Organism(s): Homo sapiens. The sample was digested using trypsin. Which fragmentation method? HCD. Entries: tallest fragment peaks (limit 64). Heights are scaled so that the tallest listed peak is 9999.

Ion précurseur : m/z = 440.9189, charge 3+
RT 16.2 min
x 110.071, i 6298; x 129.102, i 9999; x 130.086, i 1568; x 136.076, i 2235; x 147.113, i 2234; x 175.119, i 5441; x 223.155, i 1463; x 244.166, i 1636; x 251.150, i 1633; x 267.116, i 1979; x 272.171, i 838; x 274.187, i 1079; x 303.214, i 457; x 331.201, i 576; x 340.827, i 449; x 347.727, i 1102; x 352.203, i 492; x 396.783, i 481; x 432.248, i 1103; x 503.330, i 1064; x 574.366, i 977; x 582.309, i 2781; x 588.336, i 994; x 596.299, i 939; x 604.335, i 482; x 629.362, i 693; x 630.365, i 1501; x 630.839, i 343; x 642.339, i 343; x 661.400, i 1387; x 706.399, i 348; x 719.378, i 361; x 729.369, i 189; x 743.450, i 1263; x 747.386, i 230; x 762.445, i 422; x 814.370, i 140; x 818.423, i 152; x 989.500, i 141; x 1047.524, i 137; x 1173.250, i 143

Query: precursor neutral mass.
1319.735 Da, the result of (m/z minus 1.00728) times 3.

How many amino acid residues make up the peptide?
Residues: 12.

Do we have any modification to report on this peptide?
No, nothing to report.

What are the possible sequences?
RVMATTSASLKR
Probability correct: 0.99

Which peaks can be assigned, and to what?
y1 = 175.12 | y6 = 661.40 | y8²⁺ = 432.25 | y4 = 503.33 | y5 = 574.37 | y6²⁺ = 331.20 | y2 = 303.21 | y7 = 762.45 | b6-H2O = 642.34 | b7 = 747.39 | b7-H2O = 729.37 | b8 = 818.42